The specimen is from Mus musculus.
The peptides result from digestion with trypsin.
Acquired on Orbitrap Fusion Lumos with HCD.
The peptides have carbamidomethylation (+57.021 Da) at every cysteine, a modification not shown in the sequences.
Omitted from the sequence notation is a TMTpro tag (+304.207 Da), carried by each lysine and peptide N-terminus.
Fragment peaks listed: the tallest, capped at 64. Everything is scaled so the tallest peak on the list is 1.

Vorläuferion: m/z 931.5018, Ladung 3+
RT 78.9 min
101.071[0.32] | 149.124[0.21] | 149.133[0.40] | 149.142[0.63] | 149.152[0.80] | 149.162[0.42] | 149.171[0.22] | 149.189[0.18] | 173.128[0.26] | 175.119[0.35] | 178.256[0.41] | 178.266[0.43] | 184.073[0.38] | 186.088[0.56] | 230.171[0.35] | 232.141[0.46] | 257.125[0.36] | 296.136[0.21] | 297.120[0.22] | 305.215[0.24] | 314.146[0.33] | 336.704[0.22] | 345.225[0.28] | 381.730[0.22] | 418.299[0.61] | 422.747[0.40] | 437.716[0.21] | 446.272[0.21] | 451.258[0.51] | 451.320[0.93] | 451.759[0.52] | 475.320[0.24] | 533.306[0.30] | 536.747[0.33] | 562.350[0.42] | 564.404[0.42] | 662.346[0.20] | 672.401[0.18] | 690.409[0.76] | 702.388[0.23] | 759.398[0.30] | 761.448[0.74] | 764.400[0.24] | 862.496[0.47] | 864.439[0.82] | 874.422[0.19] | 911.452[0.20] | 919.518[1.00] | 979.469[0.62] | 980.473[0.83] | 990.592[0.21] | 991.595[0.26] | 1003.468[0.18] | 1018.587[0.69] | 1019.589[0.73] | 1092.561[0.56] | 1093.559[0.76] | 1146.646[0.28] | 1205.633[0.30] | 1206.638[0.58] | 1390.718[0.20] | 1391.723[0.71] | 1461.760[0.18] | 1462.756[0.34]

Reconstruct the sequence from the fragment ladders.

The neutral mass calculated from the precursor m/z 931.5018 and charge 3+ is 2791.484 Da.

From the C-terminus, the y series, with water plus one proton (19.018) as its origin:
y1 175.119: +156.101 = R
y2 232.141: +57.022 = G
y3 345.225: +113.084 = L/I
y4 446.272: +101.047 = T
y5 533.306: +87.034 = S
y6 662.346: +129.040 = E
y8 864.439: +202.093 = a mass that would fit A + M, or T + T
y9 979.469: +115.030 = D
y10 1092.561: +113.092 = L/I
y11 1205.633: +113.072 = L/I
y13 1390.718: +185.085 = a mass that would fit A + N, or G + Q
y14 1461.760: +71.042 = A
Last y ion to MH+: 1330.73 = a gap (residues unknown)

In the b series, reading runs from the N-terminus and begins at a proton (1.007):
b1 418.299: +417.292 = L/I with the terminal +304.21
b2 475.320: +57.021 = G
b3 562.350: +87.030 = S
b4 690.409: +128.059 = Q
b5 761.448: +71.039 = A
b6 862.496: +101.048 = T
b7 919.518: +57.022 = G
b8 1018.587: +99.069 = V
b9 1146.646: +128.059 = Q

Joining the ladders at b 1146.646 and y 1461.760: 185.09 = a mass that would fit A + N, or G + Q

Together the steps give LGSQATGVQ[185.09 Da]A[185.085 Da]LLD[202.093 Da]ESTLGR, with each open stretch written as its mass. Leu and Ile weigh the same, so both are written L.

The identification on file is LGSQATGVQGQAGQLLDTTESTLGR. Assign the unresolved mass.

Gap 185.09 -> GQ (185.080)
Gap 185.085 -> GQ (185.080)
Gap 202.093 -> TT (202.095)
The whole peptide comes to 2791.464 Da, against 2791.484 measured.

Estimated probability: 90%
Peak identities: y1 175.119, y2 232.141, y3 345.225, y4 446.272, y5 533.306, y6 662.346, y8 864.439, y9 979.469, y10 1092.561, y11 1205.633, y13 1390.718, y14 1461.760, b1 418.299, b2 475.320, b3 562.350, b4 690.409, b5 761.448, b6 862.496, b7 919.518, b8 1018.587, b9 1146.646, b4-H2O 672.401, a8 990.592, internal GQA 257.125, internal QGQ 314.146, imm(Q) 101.071, intact tag 305.215, a8 M+1 991.595, b8 M+1 1019.589, y10 M+1 1093.559